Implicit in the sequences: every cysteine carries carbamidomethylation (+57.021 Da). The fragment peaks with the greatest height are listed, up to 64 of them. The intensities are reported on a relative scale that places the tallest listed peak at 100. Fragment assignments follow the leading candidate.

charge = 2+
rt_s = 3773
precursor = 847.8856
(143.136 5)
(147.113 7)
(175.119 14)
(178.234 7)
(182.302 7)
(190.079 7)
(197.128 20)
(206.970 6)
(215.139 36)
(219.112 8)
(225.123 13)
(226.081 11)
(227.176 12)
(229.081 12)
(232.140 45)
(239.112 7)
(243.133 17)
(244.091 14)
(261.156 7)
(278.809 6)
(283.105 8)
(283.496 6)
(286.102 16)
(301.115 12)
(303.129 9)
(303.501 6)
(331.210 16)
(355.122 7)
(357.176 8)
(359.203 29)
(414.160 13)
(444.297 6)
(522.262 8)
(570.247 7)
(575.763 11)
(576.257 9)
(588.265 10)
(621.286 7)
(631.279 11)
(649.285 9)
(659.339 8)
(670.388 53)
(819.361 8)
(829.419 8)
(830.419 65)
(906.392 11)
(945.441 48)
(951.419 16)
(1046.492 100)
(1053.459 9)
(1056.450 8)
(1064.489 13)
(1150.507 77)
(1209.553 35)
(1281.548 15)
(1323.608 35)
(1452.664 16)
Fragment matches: 175.119 y1 | 232.140 y2 | 331.210 y3 | 444.297 y4 | 670.388 y6 | 830.419 y7 | 945.441 y8 | 1046.492 y9 | 1209.553 y10 | 1323.608 y11 | 1452.664 y12 | 243.133 b2 | 649.285 b5 | 225.123 b2-18 | 631.279 b5-18 | 215.139 a2 | 621.286 a5 | 226.081 internal EN-18 | 244.091 internal EN | 357.176 internal LEN
Top hit: ELENYTDCPELVGR
Conf.: 0.99
Next best: none found
PTMs: only the fixed ones; Formula: C71H111N19O27S; Error: -3.0 ppm; Explained intensity: 56%; Bond coverage: 11 of 13; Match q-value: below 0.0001; Order taken from the database: E1-L2, P9-E10

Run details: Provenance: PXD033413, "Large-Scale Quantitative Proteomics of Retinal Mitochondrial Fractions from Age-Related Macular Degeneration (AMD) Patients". organism=Homo sapiens. Sample conditions: material: retinal pigment epithelium, organelle-enriched fraction; clinical group: early AMD (Minnesota Grading System stage 2). Enzymatic digestion was performed using trypsin. Instrument used: Orbitrap Fusion Lumos.